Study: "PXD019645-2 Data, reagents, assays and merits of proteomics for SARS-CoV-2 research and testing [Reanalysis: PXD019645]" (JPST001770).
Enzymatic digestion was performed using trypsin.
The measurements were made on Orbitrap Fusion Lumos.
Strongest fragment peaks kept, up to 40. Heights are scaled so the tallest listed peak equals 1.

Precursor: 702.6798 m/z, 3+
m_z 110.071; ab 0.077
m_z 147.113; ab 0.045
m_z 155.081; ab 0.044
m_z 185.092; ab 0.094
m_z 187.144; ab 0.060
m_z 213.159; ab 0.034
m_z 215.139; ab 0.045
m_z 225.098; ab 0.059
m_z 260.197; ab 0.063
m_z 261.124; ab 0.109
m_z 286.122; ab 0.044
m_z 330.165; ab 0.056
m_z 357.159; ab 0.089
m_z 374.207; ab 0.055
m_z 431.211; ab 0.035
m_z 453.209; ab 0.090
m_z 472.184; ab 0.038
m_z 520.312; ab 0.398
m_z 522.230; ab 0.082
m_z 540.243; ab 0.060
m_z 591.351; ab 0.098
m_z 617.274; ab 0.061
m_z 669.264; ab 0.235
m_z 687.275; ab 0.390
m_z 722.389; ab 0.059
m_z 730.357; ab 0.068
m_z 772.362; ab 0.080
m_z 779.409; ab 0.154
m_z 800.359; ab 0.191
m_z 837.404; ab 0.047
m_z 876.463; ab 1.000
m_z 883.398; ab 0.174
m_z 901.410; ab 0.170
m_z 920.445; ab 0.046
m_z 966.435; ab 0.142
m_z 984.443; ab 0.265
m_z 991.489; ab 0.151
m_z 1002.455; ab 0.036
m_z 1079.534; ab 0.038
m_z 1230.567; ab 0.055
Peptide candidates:
- HSVESM[Oxidation]ITTLDPGMAPYIK (0.99)
Modifications: oxidation on M6
Molecular formula: C92H148N22O30S2
Calculated mass: 2105.0173 Da
Bond coverage: 15 of 18
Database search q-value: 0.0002
Order taken from the database: H1-S2, V3-E4, P16-Y17
Fragment assignments: 110.071: imm(H), 147.113: y1, 155.081: internal PG, 187.144: internal IT-CO, 215.139: internal IT, 225.098: b2, 260.197: y2, 261.124: internal PY, 286.122: internal PGM, 330.165: internal TLD, 357.159: internal PGMA, 374.207: internal PYI, 431.211: internal TTLD, 453.209: b4, 520.312: y4, 522.230: b5-H2O, 540.243: b5, 591.351: y5, 617.274: internal PGMAPY, 669.264: b6-H2O, 687.275: b6, 722.389: y6, 772.362: a7, 779.409: y7, 800.359: b7, 837.404: b8-CH4SO, 876.463: y8, 883.398: b8-H2O, 901.410: b8, 984.443: b9-H2O, 991.489: y9, 1002.455: b9, 1230.567: b11